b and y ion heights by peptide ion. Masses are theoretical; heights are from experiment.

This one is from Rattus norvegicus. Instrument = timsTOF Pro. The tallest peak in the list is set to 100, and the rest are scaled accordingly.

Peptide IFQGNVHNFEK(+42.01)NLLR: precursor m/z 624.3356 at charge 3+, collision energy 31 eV
261.160	18	b2
389.218	33	b3
401.287	18	y3
515.330	12	y4
606.828	44	y9²⁺
656.362	33	y10²⁺
659.351	21	b6
685.436	45	y5
713.383	32	y11²⁺
741.894	85	y12²⁺
805.924	100	y13²⁺
814.478	20	y6
879.458	42	y14²⁺
961.547	12	y7
1075.589	20	y8
1212.648	14	y9

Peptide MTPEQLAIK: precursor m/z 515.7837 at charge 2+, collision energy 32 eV
331.234	50	y3
444.318	60	y4
572.377	60	y5
701.419	29	y6
798.472	100	y7
899.520	32	y8

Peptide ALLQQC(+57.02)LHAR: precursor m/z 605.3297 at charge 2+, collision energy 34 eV
246.156	6	y2
298.213	100	b3
383.215	33	y3
426.271	61	b4
496.299	57	y4
554.330	25	b5
656.330	96	y5
714.360	17	b6
784.388	55	y6
912.447	60	y7
964.503	11	b8
1025.531	32	y8
1035.540	15	b9

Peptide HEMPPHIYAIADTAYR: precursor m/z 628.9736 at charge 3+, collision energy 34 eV
248.105	83	b4²⁺
267.109	31	b2
365.160	100	b6²⁺
421.703	41	b7²⁺
495.202	38	b4
503.234	78	b8²⁺
510.267	65	y4
538.753	58	b9²⁺
592.255	64	b5
625.294	37	y5
647.333	28	y11²⁺
688.327	38	b12²⁺
696.331	54	y6
729.314	46	b6
744.386	28	y13²⁺
809.415	28	y7
809.906	49	y14²⁺
842.398	35	b7
874.427	29	y15²⁺
880.452	28	y8
1043.516	44	y9
1156.600	58	y10

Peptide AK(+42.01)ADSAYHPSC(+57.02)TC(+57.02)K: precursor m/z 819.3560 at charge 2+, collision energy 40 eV
242.150	28	b2
307.143	13	y2
313.187	15	b3
408.191	19	y3
428.214	19	b4
515.246	23	b5
568.222	21	y4
586.283	23	b6
655.254	43	y5
749.346	21	b7
752.307	100	y6
886.405	44	b8
889.365	54	y7
1052.429	7	y8
1070.490	14	b10
1123.466	11	y9
1210.498	20	y10
1230.521	6	b11
1325.525	12	y11
1331.568	12	b12
1396.562	15	y12
1491.599	8	b13

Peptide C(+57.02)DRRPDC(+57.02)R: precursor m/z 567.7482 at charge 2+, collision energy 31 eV
335.150	40	y2
432.166	55	b3
450.177	100	y3
547.229	55	y4
588.267	53	b4
703.330	52	y5
800.347	76	b6
960.377	53	b7

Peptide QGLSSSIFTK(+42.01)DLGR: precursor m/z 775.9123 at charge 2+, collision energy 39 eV
232.140	25	y2
299.171	32	b3
345.224	60	y3
386.203	48	b4
460.251	73	y4
473.235	12	b5
560.267	33	b6
630.357	41	y5
673.352	42	b7
731.405	46	y6
820.420	46	b8
878.473	100	y7
991.557	23	y8
1078.589	32	y9
1165.621	6	y10
1252.653	34	y11
1365.737	38	y12